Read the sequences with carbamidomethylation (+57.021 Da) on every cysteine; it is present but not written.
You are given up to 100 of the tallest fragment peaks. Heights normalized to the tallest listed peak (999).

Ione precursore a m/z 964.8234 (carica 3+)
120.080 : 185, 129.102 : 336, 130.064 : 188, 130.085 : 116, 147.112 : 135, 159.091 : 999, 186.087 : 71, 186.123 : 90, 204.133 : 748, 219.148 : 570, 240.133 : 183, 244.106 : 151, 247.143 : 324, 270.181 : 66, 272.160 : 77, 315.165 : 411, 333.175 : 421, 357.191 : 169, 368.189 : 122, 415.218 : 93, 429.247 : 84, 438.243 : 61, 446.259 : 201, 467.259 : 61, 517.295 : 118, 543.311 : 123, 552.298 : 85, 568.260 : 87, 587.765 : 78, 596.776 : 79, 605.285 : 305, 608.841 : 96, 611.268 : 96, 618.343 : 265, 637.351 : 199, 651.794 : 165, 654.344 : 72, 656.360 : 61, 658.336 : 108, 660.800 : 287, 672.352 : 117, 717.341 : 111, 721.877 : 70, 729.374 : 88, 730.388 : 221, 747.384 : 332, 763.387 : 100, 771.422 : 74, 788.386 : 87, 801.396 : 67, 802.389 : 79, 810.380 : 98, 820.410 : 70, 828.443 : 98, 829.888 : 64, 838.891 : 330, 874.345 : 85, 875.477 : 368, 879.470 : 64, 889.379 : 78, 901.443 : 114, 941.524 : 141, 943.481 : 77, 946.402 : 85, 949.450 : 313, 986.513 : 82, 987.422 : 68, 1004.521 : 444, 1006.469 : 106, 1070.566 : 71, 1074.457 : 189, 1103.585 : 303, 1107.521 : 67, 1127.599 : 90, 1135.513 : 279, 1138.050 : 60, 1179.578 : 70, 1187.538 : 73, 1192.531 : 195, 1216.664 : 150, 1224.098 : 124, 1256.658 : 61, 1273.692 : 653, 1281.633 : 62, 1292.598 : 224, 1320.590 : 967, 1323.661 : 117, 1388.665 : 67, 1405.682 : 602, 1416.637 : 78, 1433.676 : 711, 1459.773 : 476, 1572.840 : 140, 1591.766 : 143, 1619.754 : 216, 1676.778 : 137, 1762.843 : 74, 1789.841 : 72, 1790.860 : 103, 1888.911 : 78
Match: VFSICRGEGEGQIWGLVEKETAIEGK
Match confidence: 0.99
Mods: only the fixed ones; Molecular formula: C127H202N34O41S; Intensity explained: 82%; Bond coverage: 21 of 25; Neutral mass: 2891.448 Da
Explained peaks:
F immonium 120.080
y1-18 129.102
y1-17 130.085
y1 147.112
W immonium 159.091
int GQ 186.087
y2-18 186.123
y2 204.133
a2 219.148
int WG 244.106
b2 247.143
int GLV 270.181
y3-18 315.165
y3 333.175
int IWG 357.191
int ETAI 415.218
b4-18 429.247
y8^2 438.243
y4 446.259
y5 517.295
y10^2 552.298
b10^2 568.260
b11-18^2 587.765
b11^2 596.776
y11^2 608.841
y6 618.343
y12^2 637.351
b12-18^2 651.794
b12^2 660.800
b13^2 717.341
y13-17^2 721.877
y7-18 729.374
y13^2 730.388
y7 747.384
b6 763.387
b14^2 810.380
b7 820.410
b15-18^2 829.888
b15^2 838.891
y8 875.477
y16^2 879.470
b8 949.450
y9-18 986.513
y9 1004.521
b9 1006.469
y10 1103.585
a10 1107.521
b10 1135.513
b20^2 1138.050
b21-18^2 1179.578
b11 1192.531
y11 1216.664
b22^2 1224.098
y12-17 1256.658
y12 1273.692
a12 1292.598
b12 1320.590
y24^2 1323.661
y25-17^2 1388.665
a13 1405.682
b13-17 1416.637
b13 1433.676
y13 1459.773
y14 1572.840
a14 1591.766
b14 1619.754
b15 1676.778
b17 1888.911

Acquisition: The sample was taken from Homo sapiens. Experimental condition: clinical group: histologically normal; time: fetal; material: testis; extract: basic reversed-phase peptide fractionation; method: basic reversed-phase fractionation, LTQ Orbitrap Elite; fraction: 24. The enzyme used for digestion was trypsin. Dissociation method: HCD.